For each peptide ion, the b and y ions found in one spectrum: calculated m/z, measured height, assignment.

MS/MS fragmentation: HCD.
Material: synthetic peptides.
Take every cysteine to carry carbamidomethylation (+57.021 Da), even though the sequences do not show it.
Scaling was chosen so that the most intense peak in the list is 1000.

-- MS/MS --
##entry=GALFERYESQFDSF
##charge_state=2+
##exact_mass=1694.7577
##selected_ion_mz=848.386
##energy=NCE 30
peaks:
129.066|39 [b2]  166.086|598 [y1]  242.150|379 [b3]  253.118|1000 [y2]  368.145|101 [y3]
483.738|66 [b8++]  515.214|140 [y4]  518.261|96 [b5]  527.254|92 [b9++]  591.283|106 [b10++]
674.362|192 [b6]  837.425|209 [b7]  966.468|740 [b8]  1053.500|315 [b9]  1181.559|781 [b10]
1307.554|110 [y10]  1328.627|296 [b11]  1443.654|388 [b12]  1454.622|69 [y11]

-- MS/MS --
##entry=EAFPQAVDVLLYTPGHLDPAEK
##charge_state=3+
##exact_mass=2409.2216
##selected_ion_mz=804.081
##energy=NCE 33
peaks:
147.113|312 [y1]  201.087|123 [b2]  276.155|136 [y2]  444.245|919 [y4]  482.248|433 [y9++]
532.772|129 [y10++]  559.272|157 [y5]  573.267|218 [b5]  644.304|231 [b6]  743.372|141 [b7]
809.415|141 [y7]  858.399|396 [b8]  919.488|182 [y17++]  957.468|377 [b9]  963.489|1000 [y9]
1032.526|177 [b19++]  1064.537|232 [y10]  1070.552|190 [b10]  1227.600|172 [y11]  1340.684|178 [y12]
1453.769|179 [y13]

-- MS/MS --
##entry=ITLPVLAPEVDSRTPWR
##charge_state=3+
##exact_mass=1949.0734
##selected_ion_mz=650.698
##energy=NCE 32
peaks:
175.119|51 [y1]  215.139|115 [b2]  401.720|152 [y6++]  458.251|15 [y3]  459.233|7 [y7++]
508.767|23 [y8++]  524.344|5 [b5]  559.299|18 [y4]  573.289|4 [y9++]  621.815|275 [y10++]
657.333|262 [y11++]  713.875|488 [y12++]  715.400|17 [y5]  763.410|178 [y13++]  802.432|70 [y6]
811.936|1000 [y14++]  868.478|133 [y15++]  919.002|72 [y16++]  1016.527|5 [y8]  1242.623|15 [y10]